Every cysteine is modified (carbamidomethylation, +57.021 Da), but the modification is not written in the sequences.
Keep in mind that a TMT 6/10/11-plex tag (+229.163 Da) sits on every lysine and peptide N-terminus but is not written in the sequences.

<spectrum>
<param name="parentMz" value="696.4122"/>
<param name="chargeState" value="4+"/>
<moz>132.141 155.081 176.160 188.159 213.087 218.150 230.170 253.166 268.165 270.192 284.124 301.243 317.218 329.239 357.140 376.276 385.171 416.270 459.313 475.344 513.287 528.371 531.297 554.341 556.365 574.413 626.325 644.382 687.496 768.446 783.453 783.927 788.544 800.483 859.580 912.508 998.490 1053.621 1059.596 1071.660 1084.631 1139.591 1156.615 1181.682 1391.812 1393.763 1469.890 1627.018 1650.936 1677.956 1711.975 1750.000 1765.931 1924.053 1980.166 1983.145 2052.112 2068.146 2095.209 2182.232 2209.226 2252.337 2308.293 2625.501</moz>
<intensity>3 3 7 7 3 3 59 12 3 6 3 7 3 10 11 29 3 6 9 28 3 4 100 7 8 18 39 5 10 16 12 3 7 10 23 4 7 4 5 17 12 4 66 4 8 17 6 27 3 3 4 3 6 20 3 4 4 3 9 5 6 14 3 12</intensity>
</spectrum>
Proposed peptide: VSDIRPGSDPTKPDATLVVK (prob. 99%)
Formula: C115[13C]12H215N28[15N]3O37
Mass error: -0.4 ppm
Intensity explained: 74%
Backbone bonds with an ion: 13 of 19
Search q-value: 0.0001
Protein: Inter-alpha-trypsin inhibitor heavy chain H3 (ITIH3, Q06033)
Protein positions: 821-840
Order not fixed by the main ion series: P6-D9, P10-K12, P13-D14
Ion assignments: 155.081 int(PG), 213.087 int(DP), 230.170 whole tag, 270.192 int(IR), 284.124 int(PDA), 301.243 a1, 329.239 b1, 357.140 int(PGSD), 376.276 y1, 385.171 int(PDAT), 416.270 b2, 459.313 int(TK), 475.344 y2, 513.287 b3-H2O, 531.297 b3, 556.365 int(PTK), 574.413 y3, 644.382 b4, 687.496 y4, 768.446 int(PTKPD), 783.453 b5-NH3, 788.544 y5, 800.483 b5, 859.580 y6, 1071.660 y8, 1139.591 b9-NH3, 1156.615 b9, 1391.812 parent^2, 1627.018 y11, 1711.975 b12, 1924.053 b14, 1983.145 y15, 2209.226 b17, 2252.337 y17, 2308.293 b18

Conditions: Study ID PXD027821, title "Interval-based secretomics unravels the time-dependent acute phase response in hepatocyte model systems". Sample origin: Homo sapiens. The protease used was trypsin. Spectra from Q Exactive.